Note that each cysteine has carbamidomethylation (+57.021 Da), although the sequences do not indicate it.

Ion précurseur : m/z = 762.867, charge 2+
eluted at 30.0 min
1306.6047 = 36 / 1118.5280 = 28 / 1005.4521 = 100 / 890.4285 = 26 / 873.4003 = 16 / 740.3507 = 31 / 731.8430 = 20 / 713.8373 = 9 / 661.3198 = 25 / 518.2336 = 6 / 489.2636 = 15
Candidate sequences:
1. AFSTLDQTGDVAGDK (probable, 90%)
Mods: none
Elemental formula: C64H101N17O26
Calculated monoisotopic mass: 1523.7104 Da
Share of listed intensity explained: 79%
Backbone bonds with an ion: 6 of 14
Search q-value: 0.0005
Residues the ladder does not order: A1-F2, S3-T4, Q7-T8, G9-D10, V11-K15
Ion assignments:
489.2636 y5
661.3198 y7 +GD
890.4285 y9 +QT
1005.4521 y10 +D
1118.5280 y11 +L
1306.6047 y13 +ST
873.4003 y9-NH3

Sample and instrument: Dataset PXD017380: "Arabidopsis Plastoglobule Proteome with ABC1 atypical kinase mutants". Sample: Arabidopsis thaliana. Digestion: trypsin. Data acquired on Q Exactive.